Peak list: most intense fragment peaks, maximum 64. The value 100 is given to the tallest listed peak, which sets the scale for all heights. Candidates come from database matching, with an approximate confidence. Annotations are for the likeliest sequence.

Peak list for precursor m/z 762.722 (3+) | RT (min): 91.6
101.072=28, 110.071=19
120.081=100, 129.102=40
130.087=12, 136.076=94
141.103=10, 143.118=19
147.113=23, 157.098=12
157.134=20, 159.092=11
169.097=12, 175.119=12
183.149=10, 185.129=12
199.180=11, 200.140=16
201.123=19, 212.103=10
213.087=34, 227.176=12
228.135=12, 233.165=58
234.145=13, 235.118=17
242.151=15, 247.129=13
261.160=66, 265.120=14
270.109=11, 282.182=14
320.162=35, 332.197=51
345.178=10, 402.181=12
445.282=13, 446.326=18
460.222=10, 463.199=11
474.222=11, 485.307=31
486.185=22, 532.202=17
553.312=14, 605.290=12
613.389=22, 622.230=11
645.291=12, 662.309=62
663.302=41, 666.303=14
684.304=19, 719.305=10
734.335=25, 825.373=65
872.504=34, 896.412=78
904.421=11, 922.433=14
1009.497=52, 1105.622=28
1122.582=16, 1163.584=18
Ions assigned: 147.113: y1 +K, 234.145: y2 +S, 605.290: y5 +NQE, 662.309: y6 +G, 825.373: y7 +Y, 896.412: y8 +A, 1009.497: y9 +L, 1122.582: y10 +I, 261.160: b2 +FL, 332.197: b3 +A, 445.282: b4 +I, 922.433: b8, 1163.584: b10 +LQ, 129.102: y1-H2O, 130.087: y1-NH3, 345.178: y3-H2O, 474.222: y4-NH3, 645.291: y6-NH3, 904.421: b8-H2O, 233.165: a2, 157.134: internal-LA-CO, 185.129: internal-LA, 199.180: internal-IL-CO, 227.176: internal-IL, 242.151: internal-LQ, 402.181: internal-C[Carbamidomethyl]LQ, 101.072: imm(Q), 120.081: imm(F), 136.076: imm(Y)
Call: FLAITTDC[Carbamidomethyl]LQILAYGNQESK selected as M+1
Confidence: 90%
PTMs: carbamidomethylation on C8; Monoisotopic mass: 2284.1409 Da; Matched intensity: 60%; Bonds covered: 12 of 19; Observed mass: 2285.144 Da (M+1 peak); Order not shown by the fragments: F1-L2, T5-C8, L9-Q10, N16-E18

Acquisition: Organism of origin: Homo sapiens. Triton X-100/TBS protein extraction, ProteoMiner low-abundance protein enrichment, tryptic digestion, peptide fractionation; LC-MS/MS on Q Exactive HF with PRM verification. Sample details: material: liver tissue; method: LC-MS/MS, Q Exactive HF. The protease here was trypsin. Fragmentation by HCD.